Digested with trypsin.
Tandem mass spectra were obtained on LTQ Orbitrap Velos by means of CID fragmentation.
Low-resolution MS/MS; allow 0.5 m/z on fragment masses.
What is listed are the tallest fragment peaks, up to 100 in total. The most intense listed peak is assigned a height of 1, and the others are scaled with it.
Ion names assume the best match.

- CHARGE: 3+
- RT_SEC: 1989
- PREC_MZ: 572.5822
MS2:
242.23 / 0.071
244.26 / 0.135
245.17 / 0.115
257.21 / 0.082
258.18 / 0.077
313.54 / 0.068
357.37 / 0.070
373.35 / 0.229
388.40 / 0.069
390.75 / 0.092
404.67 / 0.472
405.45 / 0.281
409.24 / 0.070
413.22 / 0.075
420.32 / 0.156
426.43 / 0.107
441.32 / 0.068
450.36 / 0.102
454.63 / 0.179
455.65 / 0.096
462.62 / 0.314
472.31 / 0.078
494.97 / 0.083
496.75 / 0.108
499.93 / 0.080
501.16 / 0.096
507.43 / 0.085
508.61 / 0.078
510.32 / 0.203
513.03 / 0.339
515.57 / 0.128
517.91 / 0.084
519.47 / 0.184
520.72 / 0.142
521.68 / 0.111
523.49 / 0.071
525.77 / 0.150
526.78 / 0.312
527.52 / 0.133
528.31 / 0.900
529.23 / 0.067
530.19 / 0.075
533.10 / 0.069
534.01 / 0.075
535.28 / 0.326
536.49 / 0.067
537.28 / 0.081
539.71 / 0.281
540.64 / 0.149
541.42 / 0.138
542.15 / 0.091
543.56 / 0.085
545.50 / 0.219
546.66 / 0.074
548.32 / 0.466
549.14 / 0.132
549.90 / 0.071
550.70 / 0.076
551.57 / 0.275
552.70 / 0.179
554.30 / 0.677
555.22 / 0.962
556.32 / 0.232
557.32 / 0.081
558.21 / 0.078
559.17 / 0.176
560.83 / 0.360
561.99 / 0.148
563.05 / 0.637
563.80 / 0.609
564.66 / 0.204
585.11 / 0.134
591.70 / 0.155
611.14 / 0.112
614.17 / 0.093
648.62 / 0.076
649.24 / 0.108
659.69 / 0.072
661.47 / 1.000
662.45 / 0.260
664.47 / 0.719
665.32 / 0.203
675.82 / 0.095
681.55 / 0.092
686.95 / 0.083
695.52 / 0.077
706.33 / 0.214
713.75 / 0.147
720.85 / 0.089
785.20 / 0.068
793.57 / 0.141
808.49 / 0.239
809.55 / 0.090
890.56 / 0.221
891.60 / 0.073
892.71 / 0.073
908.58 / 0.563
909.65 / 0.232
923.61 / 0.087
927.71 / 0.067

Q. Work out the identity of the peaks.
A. {"535.28": "y_5", "664.47": "y_6", "528.31": "y_9^2", "585.11": "y_10^2", "257.21": "b_3", "548.32": "b_6", "661.47": "b_7", "808.49": "b_8", "404.67": "b_8^2", "462.62": "b_9^2", "526.78": "b_10^2", "420.32": "y_4 or b_4", "549.14": "b_6 isotope", "662.45": "b_7 isotope", "665.32": "y_6 isotope", "809.55": "b_8 isotope"}

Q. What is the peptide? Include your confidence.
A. KGAYGALM(ox)DEEDEGSK
Confidence: 99%

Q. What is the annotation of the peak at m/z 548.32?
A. The ion b_6 gives the peak at m/z 548.32; it corresponds to the first 6 residues (KGAYGA), charge 1+.

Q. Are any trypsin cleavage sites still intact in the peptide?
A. n = 1; after K1.

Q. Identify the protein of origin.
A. Chromodomain-helicase-DNA-binding protein 6 (CHD6, Q8TD26), residues 958 to 973; it is shared, with other genes numbering 1.

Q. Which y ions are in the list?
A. y5, y6, y9 and y10.